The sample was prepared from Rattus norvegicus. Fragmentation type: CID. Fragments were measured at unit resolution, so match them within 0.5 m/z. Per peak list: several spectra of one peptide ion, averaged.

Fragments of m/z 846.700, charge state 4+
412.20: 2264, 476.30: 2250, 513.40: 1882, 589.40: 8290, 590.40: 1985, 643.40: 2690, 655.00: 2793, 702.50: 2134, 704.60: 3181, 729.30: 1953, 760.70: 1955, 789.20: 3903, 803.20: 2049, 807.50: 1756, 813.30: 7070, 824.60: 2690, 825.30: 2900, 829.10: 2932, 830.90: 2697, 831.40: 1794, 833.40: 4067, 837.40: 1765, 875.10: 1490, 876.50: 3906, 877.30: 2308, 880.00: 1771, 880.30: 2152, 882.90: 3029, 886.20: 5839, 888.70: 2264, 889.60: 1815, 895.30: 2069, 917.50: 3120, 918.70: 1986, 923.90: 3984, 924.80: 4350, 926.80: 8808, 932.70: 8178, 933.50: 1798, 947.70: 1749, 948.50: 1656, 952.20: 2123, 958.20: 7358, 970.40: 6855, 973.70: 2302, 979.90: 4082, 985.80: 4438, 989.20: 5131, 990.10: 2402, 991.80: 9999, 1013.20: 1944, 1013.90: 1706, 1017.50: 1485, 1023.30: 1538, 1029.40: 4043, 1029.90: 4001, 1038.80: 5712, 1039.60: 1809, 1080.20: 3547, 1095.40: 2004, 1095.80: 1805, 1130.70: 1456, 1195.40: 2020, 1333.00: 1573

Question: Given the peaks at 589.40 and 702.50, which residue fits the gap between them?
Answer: A difference of 113.10 is observed; it matches leucine or isoleucine (L/I), residue mass 113.08.

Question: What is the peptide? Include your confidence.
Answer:
1) GVAALTTDPAVQAIVLDTASDALDKASSLIEEAK (0.99)

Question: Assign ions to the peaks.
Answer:
- 991.80: y29+++
- 589.40: y5
- 932.70: y18++
- 958.20: y28+++
- 886.20: y26+++
- 1038.80: y20++
- 989.20: y19++
- 1029.40: y30+++
- 876.50: y8
- 789.20: y15++ or y7
- 824.60: y16++
- 412.20: b5
- 476.30: y4
- 702.50: y6
- 1095.40: y21++
- 590.40: y5 M+1
- 729.30: b8
- 513.40: b6
- 947.70: y9
- 875.10: y17++
- 1130.70: y22++

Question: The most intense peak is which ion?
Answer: The peak at m/z 991.80 is the ion y29+++, which here means the last 29 residues (TTDPAVQAIVLDTASDALDKASSLIEEAK), charge 3+.